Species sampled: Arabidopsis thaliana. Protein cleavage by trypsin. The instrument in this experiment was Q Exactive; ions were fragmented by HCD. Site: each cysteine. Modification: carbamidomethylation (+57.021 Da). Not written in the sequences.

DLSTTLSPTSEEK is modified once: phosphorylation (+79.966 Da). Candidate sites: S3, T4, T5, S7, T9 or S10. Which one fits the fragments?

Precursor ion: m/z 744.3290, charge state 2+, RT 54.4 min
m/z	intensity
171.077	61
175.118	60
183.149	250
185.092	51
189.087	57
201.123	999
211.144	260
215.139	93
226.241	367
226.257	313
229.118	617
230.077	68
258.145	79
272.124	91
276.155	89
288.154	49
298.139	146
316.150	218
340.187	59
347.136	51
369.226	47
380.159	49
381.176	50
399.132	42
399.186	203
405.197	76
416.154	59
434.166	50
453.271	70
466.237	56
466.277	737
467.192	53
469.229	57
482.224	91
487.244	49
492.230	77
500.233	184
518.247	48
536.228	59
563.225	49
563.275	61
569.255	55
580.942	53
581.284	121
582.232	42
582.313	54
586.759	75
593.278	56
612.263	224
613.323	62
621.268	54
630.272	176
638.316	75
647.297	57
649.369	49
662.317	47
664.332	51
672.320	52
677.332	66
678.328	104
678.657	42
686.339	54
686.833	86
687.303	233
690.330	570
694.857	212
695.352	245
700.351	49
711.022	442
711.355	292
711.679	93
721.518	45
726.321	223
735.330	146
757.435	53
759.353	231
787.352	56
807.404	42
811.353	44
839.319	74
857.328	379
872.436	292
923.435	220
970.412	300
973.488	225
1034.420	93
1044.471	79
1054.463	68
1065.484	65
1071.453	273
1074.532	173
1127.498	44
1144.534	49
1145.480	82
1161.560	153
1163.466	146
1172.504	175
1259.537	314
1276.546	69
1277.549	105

The site is S7: DLSTTLS[Phospho]PTSEEK. S7, not T5, is consistent with b5 at 518.247, y7 at 857.328 and y8 at 970.412. Evidence: y5 at 593.278 and y6 at 690.330. Fits S7. Does not fit T9. y7 at 857.328, y8 at 970.412 and y9 at 1071.453 can be matched with the modification on S7, but not with it on T4.

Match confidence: 99%
Ion assignments:
171.08  int(ST-H2O)
189.09  int(ST)
201.12  a2
215.14  int(TL)
229.12  b2
258.15  y2-H2O
276.16  y2
288.15  a3
298.14  b3-H2O
316.15  b3
399.19  b4-H2O
405.20  y3
487.24  y9-H3PO4++
492.23  y4
500.23  b5-H2O
518.25  b5
536.23  y9++
581.28  y11-H3PO4++
586.76  y10++
593.28  y5
613.32  b6-H2O
621.27  y11-H2O++
630.27  y11++
672.32  y6-H2O
690.33  y6
700.35  b7-H3PO4
735.33  parent-H2O++
759.35  y7-H3PO4
839.32  y7-H2O
857.33  y7
872.44  y8-H3PO4
970.41  y8
973.49  y9-H3PO4
1071.45  y9
1074.53  y10-H3PO4
1161.56  y11-H3PO4
1172.50  y10
1259.54  y11